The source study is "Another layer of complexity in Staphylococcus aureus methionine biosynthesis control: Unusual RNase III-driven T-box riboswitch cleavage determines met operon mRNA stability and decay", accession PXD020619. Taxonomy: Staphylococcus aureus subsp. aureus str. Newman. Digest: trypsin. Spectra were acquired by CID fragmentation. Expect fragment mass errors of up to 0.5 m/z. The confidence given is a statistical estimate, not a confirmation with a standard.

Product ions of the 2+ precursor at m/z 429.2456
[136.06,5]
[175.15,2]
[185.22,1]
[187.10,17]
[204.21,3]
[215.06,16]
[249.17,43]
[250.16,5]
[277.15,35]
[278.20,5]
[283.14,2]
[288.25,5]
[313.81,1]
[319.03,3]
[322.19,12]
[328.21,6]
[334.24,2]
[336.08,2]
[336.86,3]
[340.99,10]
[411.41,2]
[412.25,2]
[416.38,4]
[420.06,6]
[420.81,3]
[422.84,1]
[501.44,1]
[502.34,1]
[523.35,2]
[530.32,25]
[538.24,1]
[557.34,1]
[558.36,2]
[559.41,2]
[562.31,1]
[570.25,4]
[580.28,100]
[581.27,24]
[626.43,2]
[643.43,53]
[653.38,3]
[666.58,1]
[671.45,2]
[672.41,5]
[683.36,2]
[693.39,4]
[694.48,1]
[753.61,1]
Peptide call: DVINQLR
Conf.: 99%
Calculated monoisotopic mass: 856.4767 Da
Bond coverage: 5 of 6
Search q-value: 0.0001
Protein: Haloacid dehalogenase-like hydrolase (NWMN_2054, A0A0H3K9Q4)
Location: 28-34
Species: Staphylococcus aureus
Interpreted peaks: y1 = 175.15; a2 = 187.10; b2 = 215.06; y2 = 288.25; y5 2+ = 322.19; b3 = 328.21; y3 = 416.38; y4 = 530.32; b5 = 570.25; y5 = 643.43; b6 = 683.36